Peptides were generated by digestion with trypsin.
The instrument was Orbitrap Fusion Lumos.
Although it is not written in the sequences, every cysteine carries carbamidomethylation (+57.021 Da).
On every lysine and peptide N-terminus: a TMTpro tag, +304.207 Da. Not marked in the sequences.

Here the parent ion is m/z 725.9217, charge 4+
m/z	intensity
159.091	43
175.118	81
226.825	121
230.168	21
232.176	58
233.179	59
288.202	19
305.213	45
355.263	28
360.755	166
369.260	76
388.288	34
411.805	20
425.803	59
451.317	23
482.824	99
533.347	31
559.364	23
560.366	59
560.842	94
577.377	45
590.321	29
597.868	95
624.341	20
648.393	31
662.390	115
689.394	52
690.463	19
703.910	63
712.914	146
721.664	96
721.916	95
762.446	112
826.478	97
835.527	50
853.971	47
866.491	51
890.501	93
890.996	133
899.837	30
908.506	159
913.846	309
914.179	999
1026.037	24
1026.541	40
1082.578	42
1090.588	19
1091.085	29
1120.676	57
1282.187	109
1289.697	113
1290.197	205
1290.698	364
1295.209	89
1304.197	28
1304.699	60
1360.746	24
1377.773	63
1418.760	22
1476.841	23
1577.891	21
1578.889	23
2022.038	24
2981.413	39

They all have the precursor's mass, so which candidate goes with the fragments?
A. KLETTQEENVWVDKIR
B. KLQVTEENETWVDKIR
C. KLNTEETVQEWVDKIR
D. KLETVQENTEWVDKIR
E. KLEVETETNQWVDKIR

C, peptide KLNTEETVQEWVDKIR. Number of matched b and y ions: 12 for A, 12 for B, 24 for C, 13 for D and 12 for E.

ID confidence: confident, 99%
What each peak is: 159.091 immonium W | 175.118 y1 | 288.202 y2 | 305.213 tag ion | 360.755 y3^2 | 369.260 b1^2 | 425.803 b2^2 | 482.824 b3^2 | 533.347 b4^2 | 560.842 y6^2 | 597.868 b5^2 | 662.390 b6^2 | 689.394 y8^2 | 703.910 b7-18^2 | 712.914 b7^2 | 721.664 prec-17^4 | 721.916 prec-17^4 13C | 762.446 b8^2 | 826.478 b9^2 | 835.527 y4 | 853.971 y11^2 | 890.996 b10^2 | 1026.037 y14^2 | 1026.541 y14^2 13C | 1082.578 y15^2 | 1091.085 b13^2 | 1120.676 y6 | 1360.746 y8-17 | 1377.773 y8 | 1476.841 y9 | 1577.891 y10 | 1578.889 y10 13C